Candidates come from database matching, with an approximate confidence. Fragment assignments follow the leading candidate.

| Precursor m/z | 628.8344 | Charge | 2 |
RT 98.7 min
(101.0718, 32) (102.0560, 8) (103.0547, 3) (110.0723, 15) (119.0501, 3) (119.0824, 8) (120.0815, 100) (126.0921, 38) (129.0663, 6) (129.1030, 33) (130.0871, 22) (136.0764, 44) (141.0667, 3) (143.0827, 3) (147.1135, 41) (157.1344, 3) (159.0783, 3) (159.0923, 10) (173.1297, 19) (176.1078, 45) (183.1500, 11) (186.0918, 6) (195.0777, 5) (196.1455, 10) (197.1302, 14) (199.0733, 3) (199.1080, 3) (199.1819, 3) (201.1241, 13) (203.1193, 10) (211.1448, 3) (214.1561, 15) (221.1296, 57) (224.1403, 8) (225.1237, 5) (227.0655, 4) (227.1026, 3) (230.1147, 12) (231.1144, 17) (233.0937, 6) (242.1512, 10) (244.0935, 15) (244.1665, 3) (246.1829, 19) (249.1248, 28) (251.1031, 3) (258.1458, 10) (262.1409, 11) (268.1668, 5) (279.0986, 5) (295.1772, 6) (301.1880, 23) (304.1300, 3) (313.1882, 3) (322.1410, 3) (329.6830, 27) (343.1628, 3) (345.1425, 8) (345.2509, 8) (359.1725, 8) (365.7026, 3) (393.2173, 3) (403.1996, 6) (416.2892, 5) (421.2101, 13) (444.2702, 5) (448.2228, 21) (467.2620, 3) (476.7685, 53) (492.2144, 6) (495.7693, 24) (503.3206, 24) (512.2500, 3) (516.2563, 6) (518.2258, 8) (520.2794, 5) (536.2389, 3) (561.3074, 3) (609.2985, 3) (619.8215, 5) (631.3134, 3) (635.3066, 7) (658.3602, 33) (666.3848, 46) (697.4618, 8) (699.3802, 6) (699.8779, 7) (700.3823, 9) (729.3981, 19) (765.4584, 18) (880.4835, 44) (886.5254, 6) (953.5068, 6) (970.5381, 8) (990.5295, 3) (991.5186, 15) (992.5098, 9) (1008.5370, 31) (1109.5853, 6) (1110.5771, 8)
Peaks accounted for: 147.1135 (y1 +K), 246.1829 (y2 +V), 345.2509 (y3 +V), 416.2892 (y4 +A), 503.3206 (y5 +S), 666.3848 (y6 +Y), 765.4584 (y7 +V), 880.4835 (y8 +D), 1008.5370 (y9 +Q), 1109.5853 (y10 +T), 249.1248 (b2 +FT), 492.2144 (b4 +QD), 129.1030 (y1-H2O), 130.0871 (y1-NH3), 990.5295 (y9-H2O), 991.5186 (y9-NH3), 495.7693 (y9-H2O^2), 231.1144 (b2-H2O), 359.1725 (b3-H2O), 221.1296 (a2), 619.8215 (precursor-H2O^2), 141.0667 (int(SA-H2O)), 159.0783 (int(SA)), 230.1147 (int(TQ)), 233.0937 (int(YS-H2O)), 244.0935 (int(QD)), 251.1031 (int(YS)), 258.1458 (int(SAV)), 304.1300 (int(YSA-H2O)), 322.1410 (int(YSA)), 343.1628 (int(QDV)), 345.1425 (int(TQD)), 421.2101 (int(VYSA)), 101.0718 (immonium Q), 120.0815 (immonium F), 136.0764 (immonium Y)
Candidates, best first:
1) FTQDVYSAVVK, 0.99
PTMs: none; Share of listed intensity explained: 53%; Bonds covered: 10 of 10; From protein: Protocadherin Fat 1 (FAT1, Q14517); Position in protein: 1979-1989; Order not shown by the fragments: none

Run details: Sample origin: Homo sapiens. Conditions of this sample: method: Q Exactive, LC-MS/MS. Protein cleavage by trypsin. Fragmentation | HCD.